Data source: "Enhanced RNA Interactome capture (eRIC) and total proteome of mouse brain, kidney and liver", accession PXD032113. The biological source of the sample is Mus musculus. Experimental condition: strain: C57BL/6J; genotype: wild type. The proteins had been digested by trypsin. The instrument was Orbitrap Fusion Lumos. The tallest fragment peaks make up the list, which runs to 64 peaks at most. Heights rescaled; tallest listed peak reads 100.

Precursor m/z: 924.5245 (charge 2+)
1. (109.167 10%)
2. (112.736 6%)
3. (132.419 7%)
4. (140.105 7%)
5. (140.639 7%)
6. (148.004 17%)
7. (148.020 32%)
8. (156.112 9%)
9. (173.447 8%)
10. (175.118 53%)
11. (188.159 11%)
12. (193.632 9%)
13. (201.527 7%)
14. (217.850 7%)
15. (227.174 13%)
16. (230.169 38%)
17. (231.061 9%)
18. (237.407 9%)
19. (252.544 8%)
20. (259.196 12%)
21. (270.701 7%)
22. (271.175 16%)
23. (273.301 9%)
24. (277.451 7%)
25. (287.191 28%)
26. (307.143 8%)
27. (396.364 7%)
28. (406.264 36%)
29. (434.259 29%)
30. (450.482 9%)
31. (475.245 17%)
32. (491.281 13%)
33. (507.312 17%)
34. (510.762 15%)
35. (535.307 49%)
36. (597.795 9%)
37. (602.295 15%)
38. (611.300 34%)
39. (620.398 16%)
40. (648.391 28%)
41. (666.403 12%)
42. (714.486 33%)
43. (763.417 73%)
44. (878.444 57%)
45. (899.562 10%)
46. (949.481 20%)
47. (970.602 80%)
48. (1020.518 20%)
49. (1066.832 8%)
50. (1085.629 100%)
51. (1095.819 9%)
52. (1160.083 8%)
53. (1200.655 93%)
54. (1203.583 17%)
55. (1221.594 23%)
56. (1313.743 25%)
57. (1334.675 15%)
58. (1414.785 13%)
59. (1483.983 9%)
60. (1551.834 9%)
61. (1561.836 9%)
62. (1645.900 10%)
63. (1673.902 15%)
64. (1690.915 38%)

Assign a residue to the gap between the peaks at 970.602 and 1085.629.
The residue matching the gap of 115.027 is aspartate (D), residue mass 115.027.

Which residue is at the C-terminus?
Arginine (R).

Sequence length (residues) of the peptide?
Its length is 15 residues.

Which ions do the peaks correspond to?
{"y1 +R": 175.118, "y6": 714.486, "y8 +AN": 899.562, "y9 +A": 970.602, "y10 +D": 1085.629, "y11 +N[Deamidated]": 1200.655, "y12 +L": 1313.743, "y13 +T": 1414.785, "b1 +[TMT6plex]-G": 287.191, "b2 +F": 434.259, "b3 +T": 535.307, "b4 +L": 648.391, "b5 +N[Deamidated]": 763.417, "b6 +D": 878.444, "b7 +A": 949.481, "b8 +A": 1020.518, "b10 +NS": 1221.594, "b11 +L": 1334.675, "y2-17": 271.175, "b10-18": 1203.583, "a1": 259.196, "a2": 406.264, "a3": 507.312, "a4": 620.398, "internal LL": 227.174, "internal N[Deamidated]D": 231.061, "intact tag": 230.169}

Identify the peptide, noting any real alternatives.
[TMT6plex]-GFTLN[Deamidated]DAANSLLIIR
ID confidence: 0.99

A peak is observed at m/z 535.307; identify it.
At m/z 535.307 the ion is b3, which denotes the first 3 residues (GFT), charge 1+.

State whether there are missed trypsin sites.
No, none.